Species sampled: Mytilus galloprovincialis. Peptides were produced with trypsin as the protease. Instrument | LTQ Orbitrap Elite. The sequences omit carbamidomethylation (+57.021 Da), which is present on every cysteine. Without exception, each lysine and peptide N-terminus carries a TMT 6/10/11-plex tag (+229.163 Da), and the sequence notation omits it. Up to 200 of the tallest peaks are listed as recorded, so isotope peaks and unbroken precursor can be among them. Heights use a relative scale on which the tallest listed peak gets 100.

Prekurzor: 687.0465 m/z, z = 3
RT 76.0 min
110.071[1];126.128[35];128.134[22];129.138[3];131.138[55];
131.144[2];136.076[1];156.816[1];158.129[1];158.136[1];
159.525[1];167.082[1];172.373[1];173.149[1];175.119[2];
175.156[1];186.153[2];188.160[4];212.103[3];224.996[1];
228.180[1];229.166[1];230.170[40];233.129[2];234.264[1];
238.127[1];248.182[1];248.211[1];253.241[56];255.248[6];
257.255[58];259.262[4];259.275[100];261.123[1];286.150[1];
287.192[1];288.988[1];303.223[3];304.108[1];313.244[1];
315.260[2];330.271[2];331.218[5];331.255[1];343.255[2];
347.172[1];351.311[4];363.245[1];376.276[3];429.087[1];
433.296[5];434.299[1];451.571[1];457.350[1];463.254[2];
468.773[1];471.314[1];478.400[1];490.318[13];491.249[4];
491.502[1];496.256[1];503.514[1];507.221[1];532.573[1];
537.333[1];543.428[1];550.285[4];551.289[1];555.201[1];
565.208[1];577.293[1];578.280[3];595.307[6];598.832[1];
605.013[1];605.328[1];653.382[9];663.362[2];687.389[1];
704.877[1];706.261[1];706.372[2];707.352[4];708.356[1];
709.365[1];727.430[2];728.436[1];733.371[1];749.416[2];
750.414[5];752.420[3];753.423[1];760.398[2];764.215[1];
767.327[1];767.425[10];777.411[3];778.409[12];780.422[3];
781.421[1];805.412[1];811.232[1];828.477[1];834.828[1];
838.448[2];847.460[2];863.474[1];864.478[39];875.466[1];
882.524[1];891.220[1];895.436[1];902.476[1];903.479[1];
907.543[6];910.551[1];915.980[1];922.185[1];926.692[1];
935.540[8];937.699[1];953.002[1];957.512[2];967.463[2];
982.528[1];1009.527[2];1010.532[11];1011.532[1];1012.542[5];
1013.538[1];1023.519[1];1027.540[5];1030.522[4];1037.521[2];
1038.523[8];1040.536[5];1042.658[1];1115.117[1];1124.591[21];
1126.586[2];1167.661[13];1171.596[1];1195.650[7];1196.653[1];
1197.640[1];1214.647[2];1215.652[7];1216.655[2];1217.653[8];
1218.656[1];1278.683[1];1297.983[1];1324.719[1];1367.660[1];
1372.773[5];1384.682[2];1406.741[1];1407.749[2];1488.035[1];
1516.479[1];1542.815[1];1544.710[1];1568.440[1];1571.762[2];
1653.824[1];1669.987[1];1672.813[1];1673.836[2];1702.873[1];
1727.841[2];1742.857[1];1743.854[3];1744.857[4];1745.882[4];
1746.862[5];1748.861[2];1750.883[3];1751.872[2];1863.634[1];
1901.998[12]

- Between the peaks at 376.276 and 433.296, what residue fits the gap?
  A gap of 57.020 fits glycine (G), residue mass 57.021.

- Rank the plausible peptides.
  TCSKPYPNYGGK
Conf.: 99%
Other candidates: none in contention

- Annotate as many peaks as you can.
  376.276 is y1 +K, 433.296 is y2 +G, 490.318 is y3 +G, 653.382 is y4 +Y, 767.425 is y5 +N, 864.478 is y6 +P, 1027.540 is y7 +Y, 1124.591 is y8 +P, 331.218 is b1 +T, 491.249 is b2 +C, 578.280 is b3 +S, 935.540 is b4 +K, 1195.650 is b6 +PY, 1406.741 is b8 +PN, 805.412 is b10-NH3++, 303.223 is a1, 463.254 is a2, 550.285 is a3, 907.543 is a4, 1167.661 is a6, 605.328 is int(CSK), 136.076 is imm Y, 230.170 is tag ion, 126.128 is reporter, 128.134 is reporter, 129.138 is reporter, 131.138 is reporter, 131.144 is reporter, 434.299 is y2 isotope, 551.289 is a3 isotope, 1196.653 is b6 isotope